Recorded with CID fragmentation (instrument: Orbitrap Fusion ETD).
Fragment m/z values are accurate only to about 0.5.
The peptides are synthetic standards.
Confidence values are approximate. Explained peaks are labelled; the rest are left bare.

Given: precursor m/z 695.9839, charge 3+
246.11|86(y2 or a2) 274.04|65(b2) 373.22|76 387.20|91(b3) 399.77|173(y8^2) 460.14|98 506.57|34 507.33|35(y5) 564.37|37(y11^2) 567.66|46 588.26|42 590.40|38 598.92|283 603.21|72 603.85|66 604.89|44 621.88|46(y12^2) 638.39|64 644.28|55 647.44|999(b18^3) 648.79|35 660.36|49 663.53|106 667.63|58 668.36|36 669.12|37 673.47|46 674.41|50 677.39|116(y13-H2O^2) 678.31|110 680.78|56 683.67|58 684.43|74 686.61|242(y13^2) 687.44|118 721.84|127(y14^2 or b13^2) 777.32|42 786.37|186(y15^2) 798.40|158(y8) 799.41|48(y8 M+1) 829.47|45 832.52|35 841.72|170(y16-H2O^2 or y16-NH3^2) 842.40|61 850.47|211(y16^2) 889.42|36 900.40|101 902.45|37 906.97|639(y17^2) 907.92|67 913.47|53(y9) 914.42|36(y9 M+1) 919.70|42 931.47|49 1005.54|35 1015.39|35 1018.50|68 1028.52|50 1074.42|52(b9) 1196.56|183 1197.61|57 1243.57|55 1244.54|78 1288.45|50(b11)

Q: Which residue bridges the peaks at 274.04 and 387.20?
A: Measured gap 113.16 versus residue mass 113.08: a match to leucine or isoleucine (L/I).

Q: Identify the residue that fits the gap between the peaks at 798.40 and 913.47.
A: A difference of 115.07 is observed; it matches aspartate (D), residue mass 115.03.

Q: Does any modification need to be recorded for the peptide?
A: Affirmative: carbamidomethylation on C1.

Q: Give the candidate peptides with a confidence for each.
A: {"C[Carbamidomethyl]LLQEAEDDVDPGHSSSVK": "high"}